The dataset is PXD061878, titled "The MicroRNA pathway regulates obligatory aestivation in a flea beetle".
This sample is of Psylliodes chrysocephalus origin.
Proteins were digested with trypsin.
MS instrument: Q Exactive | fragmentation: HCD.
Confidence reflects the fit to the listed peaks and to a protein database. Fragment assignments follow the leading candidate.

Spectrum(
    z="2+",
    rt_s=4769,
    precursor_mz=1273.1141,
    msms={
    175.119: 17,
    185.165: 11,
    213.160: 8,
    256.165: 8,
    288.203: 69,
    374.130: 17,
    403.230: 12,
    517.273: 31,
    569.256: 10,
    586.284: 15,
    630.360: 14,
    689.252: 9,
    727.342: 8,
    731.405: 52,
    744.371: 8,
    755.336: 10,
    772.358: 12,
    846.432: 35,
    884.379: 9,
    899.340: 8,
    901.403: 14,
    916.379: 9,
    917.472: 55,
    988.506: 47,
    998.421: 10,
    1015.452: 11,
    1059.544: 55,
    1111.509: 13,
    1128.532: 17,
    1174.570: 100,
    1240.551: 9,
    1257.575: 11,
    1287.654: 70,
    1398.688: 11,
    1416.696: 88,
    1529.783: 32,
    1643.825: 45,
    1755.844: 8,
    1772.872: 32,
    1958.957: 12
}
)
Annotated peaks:
ion	m/z
y11	1174.570
y13	1416.696
y12	1287.654
y2	288.203
y8	917.472
y10	1059.544
y6	731.405
y9	988.506
y15	1643.825
y7	846.432
y14	1529.783
y16	1772.872
y4	517.273
GSND internal	374.130
y1	175.119
b10	1128.532
b6	586.284
y5	630.360
b8	901.403
b10-NH3	1111.509
y17	1958.957
b7	772.358
y3	403.230
b9	1015.452
b11	1257.575
y13-H2O	1398.688
a2	185.165
b6-NH3	569.256
b7-NH3	755.336
b9-NH3	998.421
b11-NH3	1240.551
b8-NH3	884.379
a7	744.371
y16-NH3	1755.844
b2	213.160
Hits:
1. LVGSNDWENLEIDAAADTINDLR via the M+1 peak | probable, 90%
Modified residues: none
Precursor neutral mass: 2544.214 Da (M+1 peak)